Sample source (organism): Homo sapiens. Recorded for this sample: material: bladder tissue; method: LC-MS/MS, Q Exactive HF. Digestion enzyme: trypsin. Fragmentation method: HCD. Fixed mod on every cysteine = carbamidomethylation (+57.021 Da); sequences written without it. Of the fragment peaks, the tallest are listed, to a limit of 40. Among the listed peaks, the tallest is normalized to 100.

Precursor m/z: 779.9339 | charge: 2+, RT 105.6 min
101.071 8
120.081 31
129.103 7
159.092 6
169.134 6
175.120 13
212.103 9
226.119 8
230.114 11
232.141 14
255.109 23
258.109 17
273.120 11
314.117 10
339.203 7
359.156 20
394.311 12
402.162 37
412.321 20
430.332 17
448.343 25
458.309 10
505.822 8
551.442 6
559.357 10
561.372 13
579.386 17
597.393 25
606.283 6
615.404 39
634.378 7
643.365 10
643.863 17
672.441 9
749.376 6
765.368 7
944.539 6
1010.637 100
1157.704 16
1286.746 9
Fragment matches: 1010.637 is y9, 402.162 is b3, 120.081 is imm(F), 255.109 is b2-H2O, 258.109 is internal QE, 1157.704 is y10, 232.141 is y2, 175.120 is y1, 230.114 is internal QE-CO, 273.120 is b2, 559.357 is y5, 458.309 is y4, 672.441 is y6, 1286.746 is y11, 101.071 is imm(Q), 226.119 is internal PQ, 505.822 is y9²⁺, 339.203 is internal PQI
Likeliest peptide: (+43.01)-TQEFPQILTLIGR (confidence 99%)
Modifications: carbamylation on the N-terminus | Formula: C70H115N19O21 | Precursor error: +1.1 ppm | Matched intensity: 54% | Bonds covered: 8 of 12 | From protein: Endoplasmic reticulum aminopeptidase 1 (ERAP1, Q9NZ08) | Residues: 829-841 | Observed mass: 1557.853 Da | Residues whose order the peaks leave open: T1-Q2, P5-I7